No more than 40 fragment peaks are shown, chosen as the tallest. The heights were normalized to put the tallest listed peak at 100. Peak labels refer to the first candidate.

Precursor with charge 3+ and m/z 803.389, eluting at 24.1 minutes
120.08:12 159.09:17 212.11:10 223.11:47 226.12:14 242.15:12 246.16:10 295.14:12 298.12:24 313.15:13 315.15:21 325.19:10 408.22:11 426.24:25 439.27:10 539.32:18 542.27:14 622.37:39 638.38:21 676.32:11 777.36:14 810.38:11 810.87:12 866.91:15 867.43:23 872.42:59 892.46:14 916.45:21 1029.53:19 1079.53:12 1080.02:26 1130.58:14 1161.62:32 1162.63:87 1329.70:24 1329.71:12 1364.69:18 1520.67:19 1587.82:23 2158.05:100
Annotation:
y7	872.42
y13	1520.67
y14++	810.38
y15++	866.91
y20	2158.05
y20++	1079.53
b7	676.32
a2	223.11
int(PGA)	226.12
int(SQP-H2O)	295.14
int(SQP)	313.15
imm F	120.08
y20++ isotope	1080.02
Candidate: SYPGASILVGDFNSQPHQEAYK
Probability: 60%
Measured neutral mass: 2407.145 Da

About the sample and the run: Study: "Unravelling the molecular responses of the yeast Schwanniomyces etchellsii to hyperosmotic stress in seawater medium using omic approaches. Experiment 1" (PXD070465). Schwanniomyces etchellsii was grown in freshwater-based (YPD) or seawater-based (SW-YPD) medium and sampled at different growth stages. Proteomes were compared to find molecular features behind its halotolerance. Conditions of this sample: organism: Schwanniomyces etchellsii; strain: CECT 11406; material: yeast cells. Peptides were produced with trypsin as the protease. Measured on TripleTOF 6600+.